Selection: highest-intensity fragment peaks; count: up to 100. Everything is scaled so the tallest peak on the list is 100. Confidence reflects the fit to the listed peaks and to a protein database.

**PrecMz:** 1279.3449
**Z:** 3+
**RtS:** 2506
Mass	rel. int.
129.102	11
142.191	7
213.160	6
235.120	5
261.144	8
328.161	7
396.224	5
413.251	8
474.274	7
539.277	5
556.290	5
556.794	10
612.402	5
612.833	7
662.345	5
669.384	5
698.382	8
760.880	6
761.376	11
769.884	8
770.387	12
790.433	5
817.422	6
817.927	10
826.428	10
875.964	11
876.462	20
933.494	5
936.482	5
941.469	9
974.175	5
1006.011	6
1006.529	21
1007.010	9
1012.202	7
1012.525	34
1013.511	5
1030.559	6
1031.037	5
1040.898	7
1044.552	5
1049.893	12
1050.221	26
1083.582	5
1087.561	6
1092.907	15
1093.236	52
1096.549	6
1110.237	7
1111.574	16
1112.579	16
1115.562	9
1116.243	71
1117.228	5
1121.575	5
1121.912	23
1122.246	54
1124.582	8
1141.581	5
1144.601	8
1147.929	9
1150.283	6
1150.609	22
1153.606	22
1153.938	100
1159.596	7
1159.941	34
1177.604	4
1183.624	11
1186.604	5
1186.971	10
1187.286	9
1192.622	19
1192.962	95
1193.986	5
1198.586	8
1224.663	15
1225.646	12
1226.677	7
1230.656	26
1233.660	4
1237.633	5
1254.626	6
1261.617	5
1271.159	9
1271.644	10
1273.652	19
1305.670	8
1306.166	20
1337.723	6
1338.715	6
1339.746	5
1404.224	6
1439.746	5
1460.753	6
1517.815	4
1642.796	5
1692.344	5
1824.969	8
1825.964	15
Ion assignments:
261.144 y2 +IE
1030.559 y9
1226.677 y11 +PV
1006.529 y18++
328.161 b4
698.382 b7 +LKE
826.428 b8 +Q
941.469 b9 +D
1012.525 b10 +A
1111.574 b11 +V
556.290 b11++
1224.663 b12 +I
612.833 b12++
1337.723 b13 +I
669.384 b13++
1824.969 b18
1305.670 b25++
1404.224 y26-NH3++
1439.746 y27-NH3++
790.433 b16-NH3++
1115.562 b22-NH3++
129.102 a2
1083.582 a11
1273.652 parent-NH3+++
1112.579 b11 13C
1306.166 b25++ 13C
1338.715 b13 13C
1825.964 b18 13C
Leading candidate: GVNGLKEQDAVIITGTIDPHSTPEHPVLN(+0.98)IESIVIE [low]; or GVNGLKEQDAVIITGTIDPHSTPEHPVLNIESIVIE picked at isotope +1 [very low]
Deamidation and a 13C precursor both add about 1 Da.
Observed mass: 3835.013 Da

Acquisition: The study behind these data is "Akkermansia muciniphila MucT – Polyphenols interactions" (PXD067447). The sample was sourced from Akkermansia muciniphila ATCC BAA-835. Recorded for this sample: strain: MucT (ATCC BAA-835); material: cells; medium: basal medium; treatment: vehicle control; time: 12 h. The proteins underwent trypsin digestion. Spectra were acquired by HCD fragmentation; the instrument was Orbitrap Exploris 480.